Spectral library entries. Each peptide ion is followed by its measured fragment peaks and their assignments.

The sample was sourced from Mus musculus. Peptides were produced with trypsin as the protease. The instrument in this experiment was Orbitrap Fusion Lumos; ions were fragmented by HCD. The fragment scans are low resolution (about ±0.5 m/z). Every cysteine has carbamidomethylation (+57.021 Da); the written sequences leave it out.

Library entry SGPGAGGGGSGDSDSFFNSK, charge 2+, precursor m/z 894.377
147.09=9 (y1+)
226.16=8
234.14=10 (y2+)
246.17=6
255.19=9
281.07=12 (b4-H2O+)
283.15=7
299.09=12 (b4+)
325.12=13
331.16=5 (y3-NH3+)
342.17=11 (a5+)
348.14=11 (y3+)
352.15=20 (b5-H2O+)
358.19=8
370.15=24 (b5+)
371.19=7 (b5+ iso1)
409.16=21 (b6-H2O+)
427.16=8 (b6+)
466.11=8 (b7-H2O+)
495.21=15 (y4+)
523.12=8 (b8-H2O+)
546.27=7
571.15=8
642.23=6 (y5+)
643.25=7
713.24=7
729.34=16 (y6+)
800.34=8
800.95=14
813.65=7
814.35=6
822.32=70 (y18++)
822.86=100
823.43=35
850.78=11 (y19++)
851.39=6
862.45=8
863.33=6
876.35=10
877.19=11
885.34=20 (parent-H2O++)
885.80=28
886.39=15
931.33=15 (y8+)
932.28=13
1046.43=6 (y9+)
1103.38=13 (y10+)
1104.42=9 (y10+ iso1)
1143.49=33
1144.54=17
1190.42=5 (y11+)
1191.37=8
1242.61=6
1247.45=11 (y12+)
1304.46=13 (y13+)
1305.53=14
1361.56=30 (y14+)
1362.47=21 (y14+ iso1)
1363.45=14
1418.49=59 (y15+)
1418.88=5
1419.54=54
1420.51=14
1489.61=9 (y16+)
Estimated probability: 99%

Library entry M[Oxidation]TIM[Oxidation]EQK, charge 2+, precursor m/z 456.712
110.00=20
129.13=83 (y1-H2O+)
130.16=42
136.11=16
147.17=94 (y1+)
169.05=17
175.17=17
185.12=18
197.21=29
209.09=38
221.03=18 (a2+)
244.13=18
249.09=34 (b2+)
258.19=41
275.21=34 (y2+)
283.17=39
294.16=18
310.21=28
311.19=24
322.06=17
362.16=16 (b3+)
368.97=17
370.17=22
374.17=45
374.70=30
385.14=30
389.12=15
393.12=70
398.19=18
399.69=42
400.20=19
402.24=18
404.18=31 (y3+)
405.07=39
408.01=16
409.02=21
412.24=21
415.67=42
416.19=47
424.74=87
425.20=37
429.43=18
438.22=31
439.11=74
439.95=36
441.41=17
447.16=23
447.67=100 (parent-H2O++)
448.22=91
448.72=42
497.28=39
504.26=16
551.24=83 (y4+)
552.17=23 (y4+ iso1)
561.25=26
610.27=17 (a5+)
664.31=91 (y5+)
665.24=30 (y5+ iso1)
703.39=28
708.22=16
765.29=33 (y6+)
766.05=15
766.39=15
775.34=51
Estimated probability: 99%

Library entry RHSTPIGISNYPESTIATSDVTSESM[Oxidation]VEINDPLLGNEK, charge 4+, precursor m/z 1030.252
447.23=59 (y4+)
448.18=15 (y4+ iso1)
482.21=17 (b4+)
523.23=13
532.29=21 (b10++)
560.21=29 (y5+)
613.79=36 (b11++)
614.43=31
692.35=17 (b6+)
726.84=13 (b13++)
770.44=100 (y7+)
771.38=43 (y7+ iso1)
772.40=16
811.88=25
812.40=15
820.88=12 (b15++)
821.34=14
862.47=26 (b8+)
863.40=16 (b8+ iso1)
868.35=17
868.89=19
877.54=28 (b16++)
878.06=12
885.38=33 (y8+)
886.37=19 (y8+ iso1)
912.89=25 (b17++)
913.44=26
963.96=14
999.45=92 (y9+)
1000.46=44 (y9+ iso1)
1001.44=21
1063.56=17 (b10+)
1064.42=31 (b20++)
1064.95=28
1065.45=15
1112.56=55 (y10+)
1113.47=23 (y10+ iso1)
1113.92=23
1114.42=35 (b21++)
1114.93=21
1115.43=12
1164.51=18
1164.99=22 (b22++)
1165.49=20
1226.56=38 (b11+)
1227.55=28 (b11+ iso1)
1241.57=67 (y11+)
1242.59=49 (y11+ iso1)
1243.58=19
1263.97=12
1264.50=12
1272.97=21
1273.70=24
1307.39=46
1308.54=16
1340.63=25 (y12+)
1341.63=23 (y12+ iso1)
1389.51=17
1390.02=25
1390.58=24
1391.24=15
1439.56=15
1503.69=13 (b28++)
1504.57=15
Estimated probability: 99%

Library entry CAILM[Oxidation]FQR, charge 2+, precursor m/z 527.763
120.16=9 (Imm-F)
129.06=15
131.04=9
133.09=15
141.08=13
147.15=81
175.13=14 (y1+)
183.12=11
201.09=18
204.09=45 (a2+)
205.07=12
213.16=9
219.09=9
221.19=13
232.06=70 (b2+)
233.07=21
234.05=11
249.10=8
255.13=10
268.12=7
273.17=8
291.13=11
294.18=20
317.16=13 (a3+)
329.14=7
345.14=45 (b3+)
346.16=22
347.16=18
356.18=7 (y5++)
414.19=22
414.68=11
450.20=15 (y3+)
451.21=11
487.19=9
496.30=13
510.11=13
511.21=26
515.29=8
519.20=27
519.77=100
520.25=56
533.18=7
534.21=7
597.21=23 (y4+)
598.18=32
599.17=13
632.27=7
646.26=17
647.26=25
648.27=9
710.26=43 (y5+)
711.36=73
712.30=29
713.14=8
756.34=11
759.35=13
760.41=29
763.44=31
764.37=8
823.39=18 (y6+)
824.43=76
825.39=27
826.27=9
895.40=14
Estimated probability: 99%